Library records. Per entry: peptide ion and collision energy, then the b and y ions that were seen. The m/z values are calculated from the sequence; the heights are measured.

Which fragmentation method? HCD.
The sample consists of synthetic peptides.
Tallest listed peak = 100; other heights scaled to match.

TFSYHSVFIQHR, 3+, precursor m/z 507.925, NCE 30
175.119 13 y1
220.622 1 y3++
249.123 18 b2
277.164 3 y4++
312.178 13 y2
336.155 2 b3
350.698 5 y5++
362.158 1 b6++
400.232 1 y6++
440.236 30 y3
443.748 4 y7++
512.278 62 y8++
553.320 27 y4
593.809 10 y9++
637.325 100 y10++
700.389 50 y5
710.860 36 y11++
723.310 4 b6
799.457 20 y6
822.378 5 b7
886.489 61 y7
969.446 7 b8
1023.548 8 y8

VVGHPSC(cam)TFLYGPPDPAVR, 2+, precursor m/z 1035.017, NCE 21
175.119 10 y1
393.224 61 b4
442.277 100 y4
751.410 20 y7
808.431 25 y8
838.909 18 y15++
907.438 9 y16++
935.949 26 y17++
971.495 13 y9
985.456 10 b9
985.483 10 y18++
1098.540 10 b10
1261.603 22 b11
1318.625 13 b12
1627.757 51 b15
1676.810 51 y15
1894.916 6 b18

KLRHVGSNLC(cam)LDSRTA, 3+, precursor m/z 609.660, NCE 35
191.103 3 y2
242.186 2 b2
268.177 5 b4++
317.711 12 b5++
346.222 8 b6++
347.204 2 y3
389.738 11 b7++
398.287 5 b3
411.692 7 y7++
434.236 100 y4
446.759 69 b8++
503.301 41 b9++
535.346 10 b4
549.263 65 y5
583.317 18 b10++
634.415 11 b5
639.859 4 b11++
662.347 66 y6
691.436 4 b6
697.372 6 b12++
778.468 4 b7
793.397 8 y14++
822.377 89 y7
849.939 8 y15++
892.511 19 b8
935.461 18 y8
1049.504 6 y9
1136.536 3 y10
1193.558 6 y11

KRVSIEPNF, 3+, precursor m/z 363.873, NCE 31
166.086 100 y1
292.698 36 b5++
357.219 17 b6++
377.182 10 y3
405.745 19 b7++
471.304 20 b4
584.388 24 b5
713.430 53 b6

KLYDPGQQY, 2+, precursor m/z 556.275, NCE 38
182.081 50 y1
242.186 9 b2
260.642 1 b4++
309.168 4 b5++
310.140 7 y2
337.679 4 b6++
405.250 26 b3
495.220 1 y4
520.277 100 b4
592.273 9 y5
617.329 2 b5
674.351 28 b6
802.409 20 b7
930.468 3 b8

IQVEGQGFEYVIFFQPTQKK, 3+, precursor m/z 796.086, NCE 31
147.113 10 y1
242.150 100 b2
275.208 6 y2
341.218 17 b3
403.266 3 y3
438.751 1 y7++
470.261 3 b4
504.314 3 y4
512.285 6 y8++
568.827 3 y9++
601.367 56 y5
655.341 3 b6
699.893 4 y11++
729.425 10 y6
764.414 2 y12++
837.948 4 y13++
859.431 3 b8
866.459 13 y14++
876.494 25 y7
930.488 2 y15++
958.999 19 y16++
988.473 7 b9
1023.562 50 y8
1073.054 30 y18++
1136.646 33 y9
1151.537 4 b10
1235.715 13 y10
1363.689 2 b12
1398.778 11 y11
1527.821 8 y12
1674.889 3 y13
1731.911 3 y14